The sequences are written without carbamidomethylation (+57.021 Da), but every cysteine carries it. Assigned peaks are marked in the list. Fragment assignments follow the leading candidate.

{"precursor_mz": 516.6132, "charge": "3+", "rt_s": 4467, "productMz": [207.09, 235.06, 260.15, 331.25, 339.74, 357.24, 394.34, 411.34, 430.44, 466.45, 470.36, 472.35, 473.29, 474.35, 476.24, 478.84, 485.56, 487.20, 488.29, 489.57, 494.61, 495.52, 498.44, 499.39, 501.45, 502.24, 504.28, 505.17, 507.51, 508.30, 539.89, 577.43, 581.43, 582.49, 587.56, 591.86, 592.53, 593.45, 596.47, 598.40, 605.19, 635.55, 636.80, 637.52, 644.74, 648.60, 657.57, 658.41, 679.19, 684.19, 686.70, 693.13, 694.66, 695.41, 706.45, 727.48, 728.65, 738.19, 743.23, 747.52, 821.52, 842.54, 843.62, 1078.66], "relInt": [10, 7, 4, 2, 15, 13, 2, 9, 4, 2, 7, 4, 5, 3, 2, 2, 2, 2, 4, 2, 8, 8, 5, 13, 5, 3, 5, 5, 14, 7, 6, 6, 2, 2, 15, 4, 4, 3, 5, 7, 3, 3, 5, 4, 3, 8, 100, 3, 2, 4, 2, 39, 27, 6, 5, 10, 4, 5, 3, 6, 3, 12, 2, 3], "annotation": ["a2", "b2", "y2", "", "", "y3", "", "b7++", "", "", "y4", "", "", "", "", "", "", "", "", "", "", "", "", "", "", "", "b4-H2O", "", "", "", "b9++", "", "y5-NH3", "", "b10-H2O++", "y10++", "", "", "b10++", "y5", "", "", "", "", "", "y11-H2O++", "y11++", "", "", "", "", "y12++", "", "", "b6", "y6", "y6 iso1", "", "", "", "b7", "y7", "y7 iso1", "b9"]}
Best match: YAMRALDEQIPLK
How sure: 99%
Lower-ranked matches: n/a
Modified residues: none | Elemental formula: C69H114N18O20S | Calculated monoisotopic mass: 1546.8177 Da | Mass error: +0.0 ppm | Intensity explained: 57% | Backbone bonds with an ion: 9 of 12 | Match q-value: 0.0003 | Protein match: Maltose-6'-phosphate glucosidase (glvA, P54716)

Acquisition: Sample from Bacillus subtilis subsp. subtilis str. 168. Sample details: strain: 168 trp+; material: cells; extract: Lys-C digest; method: LTQ Orbitrap Elite, CID. These are CID spectra. The fragment scans are low resolution (about ±0.5 m/z).